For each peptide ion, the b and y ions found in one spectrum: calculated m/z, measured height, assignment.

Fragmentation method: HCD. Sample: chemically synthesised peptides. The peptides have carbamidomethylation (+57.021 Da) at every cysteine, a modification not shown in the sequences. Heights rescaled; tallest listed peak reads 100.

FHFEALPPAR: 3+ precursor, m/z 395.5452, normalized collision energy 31
123.582	1	y2++
172.108	1	y3++
175.119	31	y1
220.634	25	y4++
246.156	3	y2
277.176	1	y5++
281.126	1	b4++
285.135	26	b2
316.645	1	b5++
343.209	38	y3
432.203	10	b3
440.262	100	y4
553.346	2	y5
561.246	12	b4
624.383	1	y6
632.283	26	b5
745.367	22	b6

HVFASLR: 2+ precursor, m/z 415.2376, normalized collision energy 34
175.119	43	y1
237.135	31	b2
288.203	5	y2
375.235	4	y3
384.203	1	b3
446.272	10	y4
593.341	100	y5
692.409	50	y6

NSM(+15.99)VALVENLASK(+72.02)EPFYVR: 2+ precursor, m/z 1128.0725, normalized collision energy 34
175.119	37	y1
202.082	9	b2
274.187	13	y2
349.118	69	b3
437.251	12	y3
448.186	30	b4
519.223	28	b5
584.319	4	y4
632.307	13	b6
681.372	100	y5
731.376	5	b7
810.414	27	y6
836.417	3	b15++
1010.531	12	y7
1087.545	4	b10
1097.563	46	y8
1168.600	61	y9
1281.684	20	y10
1395.727	40	y11
1524.769	75	y12
1623.838	52	y13
1736.922	24	y14
1807.959	27	y15
1907.027	5	y16